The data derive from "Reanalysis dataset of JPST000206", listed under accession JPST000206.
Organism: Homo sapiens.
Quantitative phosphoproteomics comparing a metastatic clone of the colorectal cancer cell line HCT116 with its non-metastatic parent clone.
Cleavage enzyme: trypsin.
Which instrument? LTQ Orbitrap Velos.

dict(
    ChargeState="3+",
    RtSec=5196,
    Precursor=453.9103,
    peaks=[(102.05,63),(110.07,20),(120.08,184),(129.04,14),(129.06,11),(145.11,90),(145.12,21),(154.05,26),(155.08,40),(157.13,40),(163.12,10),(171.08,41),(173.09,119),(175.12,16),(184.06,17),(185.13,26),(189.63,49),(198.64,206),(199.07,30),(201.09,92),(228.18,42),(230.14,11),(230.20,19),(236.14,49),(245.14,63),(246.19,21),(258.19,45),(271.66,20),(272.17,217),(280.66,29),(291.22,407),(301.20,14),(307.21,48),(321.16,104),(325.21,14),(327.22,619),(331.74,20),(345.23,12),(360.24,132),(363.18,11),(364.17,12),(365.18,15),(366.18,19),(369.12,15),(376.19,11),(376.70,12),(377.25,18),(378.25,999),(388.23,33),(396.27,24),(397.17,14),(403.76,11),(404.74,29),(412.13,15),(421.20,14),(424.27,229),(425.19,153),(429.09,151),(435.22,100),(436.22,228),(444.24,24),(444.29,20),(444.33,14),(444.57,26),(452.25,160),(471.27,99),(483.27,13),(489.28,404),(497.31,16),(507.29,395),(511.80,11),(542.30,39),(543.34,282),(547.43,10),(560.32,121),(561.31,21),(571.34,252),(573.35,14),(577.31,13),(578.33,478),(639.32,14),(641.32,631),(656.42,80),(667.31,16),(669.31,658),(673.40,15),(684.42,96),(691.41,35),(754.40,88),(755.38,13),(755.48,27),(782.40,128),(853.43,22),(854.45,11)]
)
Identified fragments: y1 291.22 | y2 378.25 | y2²⁺ 189.63 | y3 507.29 | y4 578.33 | y5 691.41 | b1 258.19 | b2 425.19 | b4 669.31 | b5 782.40 | b6 853.43 | y2-H2O 360.24 | y3-H2O 489.28 | y3-H2O²⁺ 245.14 | y4-H2O 560.32 | y4-H2O²⁺ 280.66 | y5-H2O 673.40 | b2-H3PO4 327.22 | b3-H3PO4 424.27 | b4-H3PO4 571.34 | b5-H3PO4 684.42 | a1 230.20 | a4 641.32 | a5 754.40 | int(LA-CO) 157.13 | int(AE-CO) 173.09 | int(LA) 185.13 | int(AE) 201.09 | int(S(ph)PF) 412.13 | imm E 102.05 | imm F 120.08 | tag ion 145.11 | y4-H2O isotope 561.31 | b6 isotope 854.45
Interpretation: (itraq4)-LS(ph)PFLAESK(itraq4)
P(correct): 99%
Mods: an iTRAQ 4-plex tag on the N-terminus, phosphorylation on S2 and an iTRAQ 4-plex tag on K9 | Calculated monoisotopic mass: 1358.7091 Da | Bonds covered: 7 of 8 | From protein: Trinucleotide repeat-containing gene 18 protein (TNRC18, O15417) | Position in protein: 262-270 | Taxon: Homo sapiens | Neutral mass: 1358.709 Da